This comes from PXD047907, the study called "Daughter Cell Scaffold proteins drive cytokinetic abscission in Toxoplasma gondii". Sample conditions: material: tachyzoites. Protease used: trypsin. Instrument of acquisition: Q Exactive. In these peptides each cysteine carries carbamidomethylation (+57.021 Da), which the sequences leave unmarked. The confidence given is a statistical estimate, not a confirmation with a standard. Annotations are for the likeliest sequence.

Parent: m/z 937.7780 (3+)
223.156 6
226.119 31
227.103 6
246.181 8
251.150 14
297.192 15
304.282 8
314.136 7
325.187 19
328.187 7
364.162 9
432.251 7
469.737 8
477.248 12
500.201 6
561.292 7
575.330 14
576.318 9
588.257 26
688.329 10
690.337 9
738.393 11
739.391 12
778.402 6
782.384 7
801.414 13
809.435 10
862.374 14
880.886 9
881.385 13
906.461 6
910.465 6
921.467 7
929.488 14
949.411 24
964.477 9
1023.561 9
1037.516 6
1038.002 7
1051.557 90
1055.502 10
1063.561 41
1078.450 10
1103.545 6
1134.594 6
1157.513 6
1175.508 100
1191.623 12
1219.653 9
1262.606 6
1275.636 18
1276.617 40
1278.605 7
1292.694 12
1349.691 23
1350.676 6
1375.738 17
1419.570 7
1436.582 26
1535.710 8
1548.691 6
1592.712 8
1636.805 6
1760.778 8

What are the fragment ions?
m/z 223.156: a2
m/z 226.119: internal-PQ
m/z 227.103: internal-PE
m/z 246.181: y2
m/z 251.150: b2
m/z 314.136: internal-PES
m/z 325.187: internal-PQV
m/z 432.251: y4
m/z 469.737: b8^2+
m/z 561.292: y5
m/z 575.330: b5
m/z 588.257: y11^2+
m/z 688.329: internal-PQVYAE
m/z 690.337: y6
m/z 738.393: b6
m/z 809.435: b7
m/z 862.374: y8
m/z 880.886: y17^2+
m/z 881.385: y17^2+ iso1
m/z 949.411: y9
m/z 1023.561: a9
m/z 1051.557: b9
m/z 1078.450: y10
m/z 1157.513: y11-H2O
m/z 1175.508: y11
m/z 1219.653: b11
m/z 1375.738: b13
m/z 1419.570: y13-NH3
m/z 1436.582: y13
m/z 1636.805: b15
m/z 1760.778: y17

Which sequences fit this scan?
HLPQVYAELPAGVCTPESGDEEGEVK
Probability: 99%